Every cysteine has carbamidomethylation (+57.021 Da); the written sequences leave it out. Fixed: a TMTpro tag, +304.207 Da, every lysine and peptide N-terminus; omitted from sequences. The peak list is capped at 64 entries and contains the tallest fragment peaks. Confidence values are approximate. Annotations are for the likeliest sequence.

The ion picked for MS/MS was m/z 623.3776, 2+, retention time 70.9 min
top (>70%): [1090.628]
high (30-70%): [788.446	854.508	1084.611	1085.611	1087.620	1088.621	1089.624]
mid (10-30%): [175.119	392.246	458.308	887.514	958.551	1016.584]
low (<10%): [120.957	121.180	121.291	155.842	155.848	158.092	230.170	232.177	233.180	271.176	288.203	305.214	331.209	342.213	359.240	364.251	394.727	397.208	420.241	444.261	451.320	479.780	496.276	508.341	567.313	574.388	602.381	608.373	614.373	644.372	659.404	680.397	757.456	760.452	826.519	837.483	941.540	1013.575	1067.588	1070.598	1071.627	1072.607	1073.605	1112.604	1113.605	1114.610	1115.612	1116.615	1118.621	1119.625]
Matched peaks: 175.119 (y1), 288.203 (y2), 359.240 (y3), 458.308 (y4), 644.372 (y6), 757.456 (y7), 854.508 (y8), 392.246 (b1), 602.381 (b3), 659.404 (b4), 788.446 (b5), 887.514 (b6), 958.551 (b7), 1071.627 (b8), 158.092 (y1-NH3), 271.176 (y2-NH3), 342.213 (y3-NH3), 837.483 (y8-NH3), 364.251 (a1), 574.388 (a3), 760.452 (a5), 614.373 (precursor-H2O²⁺), 397.208 (internal PLGE), 496.276 (internal PLGEV), 567.313 (internal PLGEVA), 305.214 (tag ion)
Best candidate: SPLGEVAIR (prob. 0.99)
Mods: only the fixed ones | Chemical formula: C49[13C]7H97N13[15N]2O16 | Calculated monoisotopic mass: 1244.7413 Da | Matched intensity: 34% | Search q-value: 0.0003 | Protein: Copine-3 (CPNE3, O75131) | Location: 476-484 | Protein's organism: Homo sapiens

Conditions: The sample analysed here came from Homo sapiens. Recorded for this sample: strain: GSC456; material: glioblastoma stem cells; health: glioblastoma; fraction: 04. Protein cleavage by trypsin. Instrument: Orbitrap Fusion Lumos, HCD.